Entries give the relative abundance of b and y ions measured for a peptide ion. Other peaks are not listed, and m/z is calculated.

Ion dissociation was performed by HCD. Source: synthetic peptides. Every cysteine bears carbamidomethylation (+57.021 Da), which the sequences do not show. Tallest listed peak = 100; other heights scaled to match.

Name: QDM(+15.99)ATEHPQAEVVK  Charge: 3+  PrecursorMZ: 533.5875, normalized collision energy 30
147.113 -> I=35 (y1)
244.093 -> I=8 (b2)
246.181 -> I=12 (y2)
345.250 -> I=6 (y3)
385.724 -> I=100 (y7^2)
391.128 -> I=1 (b3)
415.161 -> I=1 (b7^2)
454.253 -> I=21 (y8^2)
474.292 -> I=1 (y4)
518.775 -> I=14 (y9^2)
545.329 -> I=13 (y5)
569.299 -> I=77 (y10^2)
604.817 -> I=91 (y11^2)
627.756 -> I=10 (b11^2)
673.388 -> I=8 (y6)
677.291 -> I=4 (b12^2)
678.335 -> I=22 (y12^2)
692.256 -> I=1 (b6)
735.848 -> I=22 (y13^2)
770.441 -> I=66 (y7)
829.315 -> I=3 (b7)
907.500 -> I=4 (y8)

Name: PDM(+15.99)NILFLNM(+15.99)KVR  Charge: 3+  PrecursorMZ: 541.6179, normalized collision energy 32
175.119 -> I=48 (y1)
213.087 -> I=20 (b2)
274.187 -> I=19 (y2)
332.184 -> I=14 (y5^2)
360.122 -> I=14 (b3)
388.726 -> I=20 (y6^2)
402.282 -> I=17 (y3)
462.260 -> I=23 (y7^2)
474.165 -> I=45 (b4)
518.802 -> I=30 (y8^2)
549.318 -> I=19 (y4)
575.344 -> I=7 (y9^2)
587.249 -> I=100 (b5)
632.366 -> I=15 (y10^2)
663.361 -> I=74 (y5)
700.333 -> I=49 (b6)
705.883 -> I=10 (y11^2)
763.397 -> I=25 (y12^2)
776.445 -> I=57 (y6)
847.402 -> I=31 (b7)
923.513 -> I=58 (y7)
1036.597 -> I=30 (y8)

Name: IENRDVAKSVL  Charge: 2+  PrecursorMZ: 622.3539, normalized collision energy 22
318.202 -> I=6 (y3)
463.756 -> I=20 (b8^2)
501.291 -> I=20 (y9^2)
507.272 -> I=33 (b9^2)
556.807 -> I=100 (b10^2)
565.812 -> I=12 (y10^2)
628.305 -> I=6 (b5)
727.373 -> I=10 (b6)
798.410 -> I=17 (b7)
926.505 -> I=21 (b8)

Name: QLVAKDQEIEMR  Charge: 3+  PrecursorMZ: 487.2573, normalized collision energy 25
175.119 -> I=9 (y1)
242.150 -> I=9 (b2)
274.647 -> I=5 (y4^2)
306.159 -> I=27 (y2)
403.197 -> I=3 (y6^2)
435.202 -> I=43 (y3)
456.743 -> I=5 (b8^2)
524.758 -> I=38 (y8^2)
548.286 -> I=37 (y4)
560.277 -> I=100 (y9^2)
609.811 -> I=96 (y10^2)
655.377 -> I=3 (b6)
666.353 -> I=10 (y11^2)
677.329 -> I=17 (y5)
805.387 -> I=9 (y6)
920.414 -> I=16 (y7)

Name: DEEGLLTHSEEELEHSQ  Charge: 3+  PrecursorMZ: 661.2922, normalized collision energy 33
147.076 -> I=61 (y1)
234.108 -> I=21 (y2)
245.077 -> I=100 (b2)
307.151 -> I=2 (y5^2)
371.167 -> I=36 (y3)
374.119 -> I=10 (b3)
431.141 -> I=11 (b4)
500.210 -> I=12 (y4)
544.225 -> I=5 (b5)
544.231 -> I=5 (y9^2)
612.760 -> I=30 (y10^2)
663.284 -> I=24 (y11^2)
719.826 -> I=20 (y12^2)
742.337 -> I=9 (y6)
776.368 -> I=6 (y13^2)
804.879 -> I=30 (y14^2)
869.400 -> I=20 (y15^2)
871.379 -> I=5 (y7)
1000.422 -> I=3 (y8)
1087.454 -> I=13 (y9)
1224.513 -> I=6 (y10)
1325.560 -> I=3 (y11)

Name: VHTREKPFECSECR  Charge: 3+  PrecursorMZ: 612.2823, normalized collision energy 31
175.119 -> I=10 (y1)
237.135 -> I=55 (b2)
335.150 -> I=43 (y2)
338.182 -> I=4 (b3)
376.214 -> I=20 (b6^2)
424.741 -> I=15 (b7^2)
464.192 -> I=7 (y3)
498.275 -> I=26 (b8^2)
542.713 -> I=52 (y8^2)
551.224 -> I=30 (y4)
562.796 -> I=20 (b9^2)
606.760 -> I=6 (y9^2)
623.326 -> I=6 (b5)
642.811 -> I=14 (b10^2)
711.255 -> I=72 (y5)
749.332 -> I=7 (y11^2)
750.849 -> I=26 (b12^2)
799.856 -> I=100 (y12^2)
840.297 -> I=52 (y6)
868.386 -> I=14 (y13^2)
987.366 -> I=27 (y7)
1084.419 -> I=20 (y8)
1124.585 -> I=3 (b9)

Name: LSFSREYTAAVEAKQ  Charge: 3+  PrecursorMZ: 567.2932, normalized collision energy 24
147.076 -> I=26 (y1)
201.123 -> I=49 (b2)
238.129 -> I=1 (y4^2)
275.171 -> I=19 (y2)
287.663 -> I=31 (y5^2)
296.166 -> I=1 (b5^2)
323.182 -> I=16 (y6^2)
346.208 -> I=41 (y3)
348.192 -> I=1 (b3)
358.701 -> I=11 (y7^2)
360.687 -> I=3 (b6^2)
409.224 -> I=6 (y8^2)
435.224 -> I=1 (b4)
442.219 -> I=10 (b7^2)
475.251 -> I=90 (y4)
490.756 -> I=1 (y9^2)
492.743 -> I=26 (b8^2)
528.261 -> I=35 (b9^2)
555.277 -> I=10 (y10^2)
563.780 -> I=37 (b10^2)
574.320 -> I=90 (y5)
591.325 -> I=2 (b5)
613.314 -> I=8 (b11^2)
633.328 -> I=3 (y11^2)
645.357 -> I=65 (y6)
676.844 -> I=19 (y12^2)
677.836 -> I=8 (b12^2)
713.354 -> I=2 (b13^2)
716.394 -> I=37 (y7)
720.367 -> I=7 (b6)
750.378 -> I=100 (y13^2)
777.402 -> I=4 (b14^2)
793.894 -> I=72 (y14^2)
817.441 -> I=11 (y8)
883.431 -> I=12 (b7)
980.505 -> I=1 (y9)
984.479 -> I=15 (b8)
1055.516 -> I=18 (b9)
1109.547 -> I=1 (y10)
1126.553 -> I=23 (b10)
1225.621 -> I=4 (b11)
1354.664 -> I=2 (b12)
1425.701 -> I=3 (b13)

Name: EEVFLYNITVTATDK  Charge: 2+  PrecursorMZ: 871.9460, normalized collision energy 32
147.113 -> I=8 (y1)
259.092 -> I=100 (b2)
262.140 -> I=10 (y2)
358.161 -> I=50 (b3)
363.187 -> I=13 (y3)
434.225 -> I=20 (y4)
505.229 -> I=16 (b4)
535.272 -> I=49 (y5)
618.313 -> I=7 (b5)
634.341 -> I=22 (y6)
735.388 -> I=53 (y7)
848.472 -> I=19 (y8)
962.515 -> I=49 (y9)
1125.579 -> I=80 (y10)
1238.663 -> I=36 (y11)
1385.731 -> I=29 (y12)
1484.800 -> I=4 (y13)

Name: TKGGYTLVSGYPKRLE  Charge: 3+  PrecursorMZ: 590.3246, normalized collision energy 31
148.060 -> I=5 (y1)
230.150 -> I=23 (b2)
261.145 -> I=3 (y2)
287.171 -> I=2 (b3)
321.700 -> I=14 (y5^2)
344.193 -> I=1 (b4)
361.198 -> I=1 (b7^2)
403.232 -> I=2 (y6^2)
410.732 -> I=1 (b8^2)
417.246 -> I=3 (y3)
431.743 -> I=3 (y7^2)
454.248 -> I=1 (b9^2)
475.259 -> I=11 (y8^2)
482.759 -> I=1 (b10^2)
507.256 -> I=2 (b5)
524.793 -> I=7 (y9^2)
545.341 -> I=2 (y4)
581.335 -> I=5 (y10^2)
608.304 -> I=4 (b6)
631.859 -> I=8 (y11^2)
642.393 -> I=35 (y5)
713.390 -> I=4 (y12^2)
721.388 -> I=10 (b7)
741.901 -> I=7 (y13^2)
754.915 -> I=1 (b14^2)
770.412 -> I=100 (y14^2)
805.457 -> I=4 (y6)
820.456 -> I=3 (b8)
834.459 -> I=2 (y15^2)
862.478 -> I=12 (y7)
907.488 -> I=1 (b9)
949.510 -> I=30 (y8)
964.510 -> I=3 (b10)
1048.579 -> I=11 (y9)
1127.573 -> I=1 (b11)
1161.663 -> I=3 (y10)
1262.710 -> I=1 (y11)

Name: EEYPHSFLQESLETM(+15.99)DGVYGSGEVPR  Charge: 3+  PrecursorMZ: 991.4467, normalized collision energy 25
259.092 -> I=3 (b2)
272.172 -> I=38 (y2)
371.240 -> I=9 (y3)
557.304 -> I=11 (y5)
630.780 -> I=2 (b10^2)
641.790 -> I=2 (y12^2)
644.336 -> I=10 (y6)
674.296 -> I=4 (b11^2)
692.314 -> I=12 (y13^2)
701.358 -> I=63 (y7)
730.838 -> I=3 (b12^2)
756.835 -> I=2 (y14^2)
795.360 -> I=3 (b13^2)
845.883 -> I=3 (b14^2)
864.421 -> I=100 (y8)
890.368 -> I=2 (b7)
919.401 -> I=8 (b15^2)
963.489 -> I=12 (y9)
976.915 -> I=9 (b16^2)
985.444 -> I=21 (y18^2)
1003.452 -> I=9 (b8)
1005.425 -> I=11 (b17^2)
1020.511 -> I=22 (y10)
1054.959 -> I=16 (b18^2)
1131.510 -> I=9 (b9)
1135.538 -> I=28 (y11)
1260.553 -> I=12 (b10)
1276.092 -> I=3 (y23^2)
1282.573 -> I=11 (y12)
1347.585 -> I=3 (b11)
1351.084 -> I=3 (b24^2)
1383.621 -> I=15 (y13)
1460.669 -> I=7 (b12)
1512.663 -> I=7 (y14)
1589.712 -> I=16 (b13)
1690.760 -> I=2 (b14)

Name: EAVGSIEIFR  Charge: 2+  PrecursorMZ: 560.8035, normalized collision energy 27
175.119 -> I=5 (y1)
201.087 -> I=36 (b2)
300.155 -> I=6 (b3)
322.187 -> I=13 (y2)
339.203 -> I=4 (y5^2)
357.177 -> I=2 (b4)
382.719 -> I=2 (y6^2)
411.229 -> I=2 (y7^2)
435.271 -> I=15 (y3)
444.209 -> I=1 (b5)
460.764 -> I=13 (y8^2)
496.282 -> I=1 (y9^2)
557.293 -> I=1 (b6)
564.314 -> I=44 (y4)
677.398 -> I=28 (y5)
686.336 -> I=1 (b7)
764.430 -> I=27 (y6)
799.420 -> I=1 (b8)
821.452 -> I=100 (y7)
920.520 -> I=26 (y8)
991.557 -> I=1 (y9)

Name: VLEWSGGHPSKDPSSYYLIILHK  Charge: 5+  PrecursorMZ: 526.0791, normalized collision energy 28
147.113 -> I=25 (y1)
213.160 -> I=69 (b2)
255.674 -> I=8 (y4^2)
284.172 -> I=18 (y2)
312.216 -> I=11 (y5^2)
342.202 -> I=9 (b3)
368.758 -> I=8 (y6^2)
397.256 -> I=32 (y3)
510.340 -> I=54 (y4)
587.658 -> I=20 (y15^3)
623.424 -> I=46 (y5)
667.379 -> I=14 (y11^2)
671.358 -> I=30 (y18^3)
700.369 -> I=100 (y19^3)
736.508 -> I=30 (y6)
762.395 -> I=54 (y20^3)
805.409 -> I=13 (y21^3)
880.983 -> I=22 (y15^2)
899.571 -> I=16 (y7)